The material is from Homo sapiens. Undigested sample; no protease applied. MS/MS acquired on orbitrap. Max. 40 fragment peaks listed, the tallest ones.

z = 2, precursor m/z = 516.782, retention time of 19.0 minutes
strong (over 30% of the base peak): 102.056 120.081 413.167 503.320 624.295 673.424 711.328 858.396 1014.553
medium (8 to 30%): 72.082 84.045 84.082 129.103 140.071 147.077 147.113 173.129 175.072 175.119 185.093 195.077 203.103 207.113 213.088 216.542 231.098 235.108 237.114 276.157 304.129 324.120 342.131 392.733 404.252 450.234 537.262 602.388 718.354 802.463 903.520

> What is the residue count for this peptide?
9 residues.

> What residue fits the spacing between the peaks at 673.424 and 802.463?
Taking the difference yields 129.039, in agreement with glutamate (E), residue mass 129.043.

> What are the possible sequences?
ETEAVVKEK, probability 99%

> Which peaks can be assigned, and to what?
72.082 imm. V, 84.045 imm. E-H2O, 84.082 imm. K-NH3, 102.056 a1, 129.103 y1-H2O, 147.113 y1, 203.103 a2, 213.088 b2-H2O, 231.098 b2, 276.157 y2, 342.131 b3-H2O, 392.733 y7-H2O^2, 404.252 y3, 413.167 b4-H2O, 503.320 y4, 602.388 y5, 673.424 y6, 802.463 y7, 903.520 y8
Further peaks fit a co-eluting peptide: SSFSSSSSTR (2+, m/z 516.73): 175.072 b2, 175.119 y1, 450.234 y4, 537.262 y5, 624.295 y6, 711.328 y7, 858.396 y8